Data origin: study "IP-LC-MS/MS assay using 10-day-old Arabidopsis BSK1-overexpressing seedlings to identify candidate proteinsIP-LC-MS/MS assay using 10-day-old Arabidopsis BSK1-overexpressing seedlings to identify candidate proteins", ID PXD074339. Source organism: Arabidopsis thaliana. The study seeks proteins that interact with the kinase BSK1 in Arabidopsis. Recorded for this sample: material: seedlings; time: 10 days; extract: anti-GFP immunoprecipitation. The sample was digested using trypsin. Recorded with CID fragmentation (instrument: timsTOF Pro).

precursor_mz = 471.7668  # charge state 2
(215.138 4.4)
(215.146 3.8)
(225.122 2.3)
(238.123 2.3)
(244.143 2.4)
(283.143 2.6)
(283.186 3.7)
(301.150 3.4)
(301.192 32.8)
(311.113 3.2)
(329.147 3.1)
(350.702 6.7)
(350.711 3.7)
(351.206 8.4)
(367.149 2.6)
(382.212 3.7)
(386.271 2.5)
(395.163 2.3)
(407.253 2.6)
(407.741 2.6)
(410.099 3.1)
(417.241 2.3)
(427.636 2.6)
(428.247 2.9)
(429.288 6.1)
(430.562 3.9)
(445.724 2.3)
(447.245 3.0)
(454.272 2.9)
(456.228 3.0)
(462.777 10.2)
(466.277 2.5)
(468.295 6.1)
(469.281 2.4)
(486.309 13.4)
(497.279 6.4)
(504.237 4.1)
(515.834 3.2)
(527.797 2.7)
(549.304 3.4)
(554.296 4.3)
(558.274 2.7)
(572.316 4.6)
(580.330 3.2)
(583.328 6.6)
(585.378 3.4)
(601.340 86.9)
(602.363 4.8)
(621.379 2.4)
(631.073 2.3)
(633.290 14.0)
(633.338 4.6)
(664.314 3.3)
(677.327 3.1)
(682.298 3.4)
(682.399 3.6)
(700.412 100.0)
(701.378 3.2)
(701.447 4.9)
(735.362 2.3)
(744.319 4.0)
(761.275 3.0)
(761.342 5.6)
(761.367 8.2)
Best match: EIVDGKPGK
Match confidence: very strong
Monoisotopic mass: 941.5182 Da
Precursor mass error: +0.9 ppm
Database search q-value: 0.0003
Measured neutral mass: 941.519 Da
Order not fixed by the main ion series: P7-K9
Labelled peaks: y3 (301.192) | y4 (429.288) | y4²⁺ (215.146) | y5 (486.309) | y6 (601.340) | y7 (700.412) | y7²⁺ (350.702) | y8²⁺ (407.253) | y5-NH3 (469.281) | y6-H2O (583.328) | y7-H2O (682.399) | b2-H2O (225.122) | a2 (215.138)